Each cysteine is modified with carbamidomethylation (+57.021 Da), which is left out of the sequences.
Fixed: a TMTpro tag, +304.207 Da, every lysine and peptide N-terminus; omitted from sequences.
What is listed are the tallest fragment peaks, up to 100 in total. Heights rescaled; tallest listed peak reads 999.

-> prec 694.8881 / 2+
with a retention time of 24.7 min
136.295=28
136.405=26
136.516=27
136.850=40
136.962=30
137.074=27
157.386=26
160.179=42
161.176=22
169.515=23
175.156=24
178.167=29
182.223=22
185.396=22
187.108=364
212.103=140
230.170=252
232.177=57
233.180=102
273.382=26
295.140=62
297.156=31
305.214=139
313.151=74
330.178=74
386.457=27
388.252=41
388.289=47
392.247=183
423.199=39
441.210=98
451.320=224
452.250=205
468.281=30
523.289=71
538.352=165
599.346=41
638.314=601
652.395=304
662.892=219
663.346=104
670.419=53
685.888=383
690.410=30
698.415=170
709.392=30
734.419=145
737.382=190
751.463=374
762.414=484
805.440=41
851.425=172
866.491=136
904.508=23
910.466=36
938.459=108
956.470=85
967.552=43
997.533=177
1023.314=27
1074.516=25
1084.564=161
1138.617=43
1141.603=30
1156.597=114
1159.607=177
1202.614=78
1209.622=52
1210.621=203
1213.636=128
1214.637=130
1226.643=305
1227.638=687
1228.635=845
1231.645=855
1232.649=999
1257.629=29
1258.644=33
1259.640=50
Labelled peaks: 451.32 = y1+, 538.35 = y2+, 652.40 = y3+, 751.46 = y4+, 866.49 = y5+, 997.53 = y6+, 392.25 = b1+, 523.29 = b2+, 638.31 = b3+, 737.38 = b4+, 851.43 = b5+, 938.46 = b6+, 709.39 = a4+, 910.47 = a6+, 685.89 = parent-H2O++, 305.21 = cleaved tag
Call: SMDVNSK [99%]
Mods: only the fixed ones
Molecular formula: C46[13C]14H103N11[15N]4O19S
Explained intensity: 28%
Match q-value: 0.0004
Source protein: Tyrosine-protein phosphatase non-receptor type substrate 1 (Sirpa, P97797)
Protein positions: 220-226
Taxon: Mus musculus
Stretches of unproven order: none

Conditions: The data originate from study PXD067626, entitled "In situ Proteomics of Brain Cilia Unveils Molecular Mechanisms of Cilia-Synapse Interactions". The analysed material came from Mus musculus. Sample conditions: extract: streptavidin-enriched biotinylated proteins; fraction: fraction 5. Protease used: trypsin. Fragmentation was carried out by HCD.